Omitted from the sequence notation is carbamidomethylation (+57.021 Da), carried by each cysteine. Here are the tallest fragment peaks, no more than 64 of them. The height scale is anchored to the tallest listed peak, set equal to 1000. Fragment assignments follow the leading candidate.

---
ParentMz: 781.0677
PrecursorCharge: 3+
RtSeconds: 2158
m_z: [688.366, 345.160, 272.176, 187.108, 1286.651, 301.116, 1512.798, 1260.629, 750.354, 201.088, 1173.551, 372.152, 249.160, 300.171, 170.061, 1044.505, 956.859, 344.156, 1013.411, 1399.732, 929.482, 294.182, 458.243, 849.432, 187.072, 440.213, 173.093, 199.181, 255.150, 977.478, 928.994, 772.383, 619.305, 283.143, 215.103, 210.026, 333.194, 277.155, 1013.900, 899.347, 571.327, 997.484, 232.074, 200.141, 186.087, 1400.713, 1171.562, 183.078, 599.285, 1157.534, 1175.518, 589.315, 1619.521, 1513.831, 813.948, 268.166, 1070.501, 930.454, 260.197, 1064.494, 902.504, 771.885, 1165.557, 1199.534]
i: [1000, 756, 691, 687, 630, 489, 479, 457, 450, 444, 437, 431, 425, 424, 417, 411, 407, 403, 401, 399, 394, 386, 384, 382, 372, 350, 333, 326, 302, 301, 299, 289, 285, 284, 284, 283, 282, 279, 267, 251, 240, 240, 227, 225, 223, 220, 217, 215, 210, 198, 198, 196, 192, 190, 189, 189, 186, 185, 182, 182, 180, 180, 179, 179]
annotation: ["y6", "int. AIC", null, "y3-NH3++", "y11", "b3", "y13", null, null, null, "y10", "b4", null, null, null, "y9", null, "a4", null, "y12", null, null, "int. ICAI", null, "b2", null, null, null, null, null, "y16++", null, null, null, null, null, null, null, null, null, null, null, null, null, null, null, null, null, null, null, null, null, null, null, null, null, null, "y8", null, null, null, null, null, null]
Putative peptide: GENAICAILLLENNQPSNDKK
Confidence in the match: 99%
Modifications: only the fixed ones
Chemical formula: C98H165N29O35S
Calculated monoisotopic mass: 2340.1744 Da
Mass error: +2.9 ppm
Intensity explained: 34%
Bond coverage: 11 of 20
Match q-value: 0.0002
Residues the ladder does not order: G1-E2, C6-I8, N14-Q15, P16-K21

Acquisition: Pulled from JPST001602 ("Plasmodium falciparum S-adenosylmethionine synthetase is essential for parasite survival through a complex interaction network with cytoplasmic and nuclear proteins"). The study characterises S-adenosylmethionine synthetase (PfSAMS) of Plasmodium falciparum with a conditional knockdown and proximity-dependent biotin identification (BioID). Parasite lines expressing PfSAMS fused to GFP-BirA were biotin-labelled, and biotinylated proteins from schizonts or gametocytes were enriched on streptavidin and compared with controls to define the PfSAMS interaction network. Sample details: organism: Plasmodium falciparum; strain: NF54; extract: streptavidin pull-down of biotinylated proteins; method: nanoLC-MS/MS Orbitrap Exploris 480 DDA positive mode. The protease used was trypsin. Ion dissociation was performed by HCD.